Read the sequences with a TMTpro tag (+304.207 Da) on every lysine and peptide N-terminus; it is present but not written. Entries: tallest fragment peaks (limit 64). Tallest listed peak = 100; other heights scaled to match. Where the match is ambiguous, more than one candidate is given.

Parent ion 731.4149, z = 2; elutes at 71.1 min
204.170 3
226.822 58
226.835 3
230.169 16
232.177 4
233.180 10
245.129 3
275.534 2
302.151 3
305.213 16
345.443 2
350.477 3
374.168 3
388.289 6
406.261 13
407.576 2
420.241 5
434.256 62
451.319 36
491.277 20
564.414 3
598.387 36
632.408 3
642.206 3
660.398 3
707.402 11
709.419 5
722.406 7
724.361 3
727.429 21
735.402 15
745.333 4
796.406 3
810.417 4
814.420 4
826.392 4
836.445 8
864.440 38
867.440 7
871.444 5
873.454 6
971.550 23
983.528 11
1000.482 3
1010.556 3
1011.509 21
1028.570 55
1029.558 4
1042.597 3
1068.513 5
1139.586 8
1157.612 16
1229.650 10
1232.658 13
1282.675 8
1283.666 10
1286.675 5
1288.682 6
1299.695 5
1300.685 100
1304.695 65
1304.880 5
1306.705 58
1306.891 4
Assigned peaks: 451.319 y1, 598.387 y2, 727.429 y3, 971.550 y5, 1028.570 y6, 434.256 b1, 491.277 b2, 735.402 b4, 864.440 b5, 1011.509 b6, 709.419 y3-H2O, 1010.556 y6-H2O, 406.261 a1, 707.402 a4, 836.445 a5, 722.406 prec-H2O^2, 302.151 internal GPF, 374.168 internal PFE, 305.213 tag ion
Leading candidate: EGPFEFK (98%)
Modified residues: only the fixed ones
Molecular formula: C57[13C]14H106N10[15N]4O18
Error: -0.6 ppm
Explained intensity: 44%
Bonds covered: 5 of 6
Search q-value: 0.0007
Source protein: Uncharacterized protein (Bd1948, Q6MLQ9)
Observed mass: 1460.815 Da

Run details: Material from Bdellovibrio bacteriovorus HD100 was analysed. Sample conditions: strain: HD100 and K-12 MG1655; material: cell pellet; genotype: wild type; medium: Ca/HEPES buffer. Protease for the digest: trypsin. The mass spectrometer was Orbitrap Fusion Lumos.